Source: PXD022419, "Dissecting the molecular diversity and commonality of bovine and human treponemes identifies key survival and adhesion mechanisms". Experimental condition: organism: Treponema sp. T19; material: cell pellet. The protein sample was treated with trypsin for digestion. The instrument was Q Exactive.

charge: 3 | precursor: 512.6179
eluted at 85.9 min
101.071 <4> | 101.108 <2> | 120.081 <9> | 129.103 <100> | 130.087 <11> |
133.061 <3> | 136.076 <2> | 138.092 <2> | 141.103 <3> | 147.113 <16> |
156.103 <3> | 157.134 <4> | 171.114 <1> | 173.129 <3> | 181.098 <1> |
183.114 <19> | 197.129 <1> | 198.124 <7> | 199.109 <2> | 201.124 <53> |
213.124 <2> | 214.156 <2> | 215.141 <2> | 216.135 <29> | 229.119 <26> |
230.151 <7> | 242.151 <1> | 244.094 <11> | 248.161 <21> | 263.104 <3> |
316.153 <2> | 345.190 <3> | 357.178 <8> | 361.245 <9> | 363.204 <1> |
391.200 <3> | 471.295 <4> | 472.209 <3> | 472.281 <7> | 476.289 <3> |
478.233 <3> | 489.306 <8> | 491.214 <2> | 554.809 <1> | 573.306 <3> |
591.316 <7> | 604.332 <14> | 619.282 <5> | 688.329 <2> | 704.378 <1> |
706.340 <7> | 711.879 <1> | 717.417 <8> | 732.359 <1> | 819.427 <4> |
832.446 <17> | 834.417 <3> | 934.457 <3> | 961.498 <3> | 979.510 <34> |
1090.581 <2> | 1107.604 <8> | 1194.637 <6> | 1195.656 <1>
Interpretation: LDLSKFDIDQLTK (0.99)
Elemental formula: C69H114N16O23
Calculated monoisotopic mass: 1534.8243 Da
Mass error: +4.9 ppm
Intensity explained: 86%
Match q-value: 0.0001
Peak labels: immonium Q = 101.071 | immonium K = 101.108 | immonium F = 120.081 | y1-H2O = 129.103 | y1-NH3 = 130.087 | y1 = 147.113 | internal-LT-H2O = 197.129 | internal-SK-H2O = 198.124 | a2 = 201.124 | internal-QL-CO = 214.156 | internal-LT = 215.141 | internal-SK = 216.135 | b2 = 229.119 | y2-H2O = 230.151 | internal-QL = 242.151 | internal-DQ = 244.094 | y2 = 248.161 | internal-FD = 263.104 | internal-DLS = 316.153 | internal-SKF-H2O = 345.190 | internal-IDQ = 357.178 | y3 = 361.245 | internal-SKF = 363.204 | internal-KFD = 391.200 | y4-H2O = 471.295 | internal-DIDQ = 472.209 | y4-NH3 = 472.281 | internal-LSKF = 476.289 | internal-SKFD = 478.233 | y4 = 489.306 | internal-FDID = 491.214 | y5 = 604.332 | y12++ = 711.879 | y6 = 717.417 | b7 = 819.427 | y7 = 832.446 | y8-H2O = 961.498 | y8 = 979.510 | y9-NH3 = 1090.581 | y9 = 1107.604 | y10 = 1194.637